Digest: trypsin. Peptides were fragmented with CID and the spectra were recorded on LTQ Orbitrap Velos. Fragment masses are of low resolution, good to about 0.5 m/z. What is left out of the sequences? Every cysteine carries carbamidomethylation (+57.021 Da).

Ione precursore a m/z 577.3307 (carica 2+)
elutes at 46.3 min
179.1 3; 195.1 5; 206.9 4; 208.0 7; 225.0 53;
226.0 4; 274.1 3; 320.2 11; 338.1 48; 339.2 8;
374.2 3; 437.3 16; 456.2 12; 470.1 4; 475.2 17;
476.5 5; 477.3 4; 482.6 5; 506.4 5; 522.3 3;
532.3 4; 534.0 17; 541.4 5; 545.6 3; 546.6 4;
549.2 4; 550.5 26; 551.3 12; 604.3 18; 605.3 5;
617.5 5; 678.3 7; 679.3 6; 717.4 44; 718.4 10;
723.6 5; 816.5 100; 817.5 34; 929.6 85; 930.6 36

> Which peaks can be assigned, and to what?
y(4) 374.2
y(5) 475.2
y(6) 604.3
y(7) 717.4
y(8) 816.5
y(9) 929.6
y(10)++ 534.0
b(2) 225.0
b(3) 338.1
b(4) 437.3
b(6) 679.3
y(9)-H2O++ 456.2
b(2)-H2O 206.9
b(3)-H2O 320.2
b(5)-H2O 532.3
a(5) 522.3
y(6) isotope 605.3
y(7) isotope 718.4
y(8) isotope 817.5
y(9) isotope 930.6

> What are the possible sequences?
SHIVLETGGLK (0.99)